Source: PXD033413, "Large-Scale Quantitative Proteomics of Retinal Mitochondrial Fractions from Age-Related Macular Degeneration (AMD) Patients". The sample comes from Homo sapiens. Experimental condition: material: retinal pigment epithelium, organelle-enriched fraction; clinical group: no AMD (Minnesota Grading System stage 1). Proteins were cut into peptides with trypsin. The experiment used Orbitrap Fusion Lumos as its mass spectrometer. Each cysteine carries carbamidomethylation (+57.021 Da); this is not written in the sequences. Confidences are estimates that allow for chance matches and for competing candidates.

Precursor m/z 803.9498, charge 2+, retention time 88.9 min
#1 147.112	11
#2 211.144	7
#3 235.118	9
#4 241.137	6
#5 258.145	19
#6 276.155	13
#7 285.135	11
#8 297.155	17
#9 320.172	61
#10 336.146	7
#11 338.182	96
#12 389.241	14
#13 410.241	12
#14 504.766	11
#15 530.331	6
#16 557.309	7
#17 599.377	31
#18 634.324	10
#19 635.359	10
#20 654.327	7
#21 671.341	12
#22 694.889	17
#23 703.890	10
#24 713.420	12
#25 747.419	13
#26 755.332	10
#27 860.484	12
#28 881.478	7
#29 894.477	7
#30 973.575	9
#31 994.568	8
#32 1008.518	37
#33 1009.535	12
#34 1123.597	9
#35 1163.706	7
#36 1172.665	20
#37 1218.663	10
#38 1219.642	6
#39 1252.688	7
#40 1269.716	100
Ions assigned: 1269.716: y11 | 338.182: b3 | 320.172: b3-H2O | 1008.518: b9 | 599.377: y5 | 1172.665: y10 | 258.145: y2-H2O | 694.889: y12-H2O²⁺ | 297.155: int(PAQ) | 389.241: y3 | 276.155: y2 | 747.419: b7 | 410.241: int(PAQI) | 713.420: y6 | 860.484: y7 | 147.112: y1 | 504.766: b9²⁺ | 703.890: y12²⁺ | 635.359: y11²⁺ | 634.324: b6 | 1218.663: b11 | 973.575: y8 | 235.118: int(HP) | 1252.688: y11-NH3 | 211.144: int(PL) | 557.309: int(PAQIF) | 894.477: b8
Interpretation: SLHPAQIFNPLLEK - 0.99
Formula: C75H119N19O20
Calculated monoisotopic mass: 1605.8879 Da
Source protein: Protein sel-1 homolog 3 (SEL1L3, Q68CR1)
Position in protein: 425-438
Observed mass: 1605.885 Da
Residues the ladder does not order: S1-L2, A5-Q6, P10-L11